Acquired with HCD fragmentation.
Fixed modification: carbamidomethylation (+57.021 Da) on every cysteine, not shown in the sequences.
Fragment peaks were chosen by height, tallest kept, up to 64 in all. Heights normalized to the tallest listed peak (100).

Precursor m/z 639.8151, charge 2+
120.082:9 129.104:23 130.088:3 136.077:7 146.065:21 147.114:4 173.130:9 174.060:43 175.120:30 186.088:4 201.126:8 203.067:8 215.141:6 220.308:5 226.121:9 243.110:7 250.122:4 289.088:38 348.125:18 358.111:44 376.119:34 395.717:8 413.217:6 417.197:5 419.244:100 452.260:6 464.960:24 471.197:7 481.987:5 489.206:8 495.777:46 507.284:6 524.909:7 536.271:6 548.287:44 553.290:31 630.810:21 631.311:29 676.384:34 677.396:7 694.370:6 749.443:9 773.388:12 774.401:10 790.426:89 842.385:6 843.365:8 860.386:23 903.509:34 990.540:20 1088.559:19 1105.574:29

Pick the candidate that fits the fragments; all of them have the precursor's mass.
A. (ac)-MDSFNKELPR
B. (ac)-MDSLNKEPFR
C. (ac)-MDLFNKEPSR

B, which is (ac)-MDSLNKEPFR.

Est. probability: 99%
Peaks accounted for: 175.120 y1, 419.244 y3, 548.287 y4, 676.384 y5, 790.426 y6, 395.717 y6++, 903.509 y7, 452.260 y7++, 990.540 y8, 495.777 y8++, 1105.574 y9, 553.290 y9++, 174.060 b1, 289.088 b2, 376.119 b3, 489.206 b4, 860.386 b7, 358.111 b3-H2O, 471.197 b4-H2O, 842.385 b7-H2O, 843.365 b7-NH3, 146.065 a1, 348.125 a3, 630.810 p-H2O++, 173.130 internal-SL-CO, 201.126 internal-SL, 203.067 internal-DS, 120.082 immonium F, 631.311 p-H2O++ 13C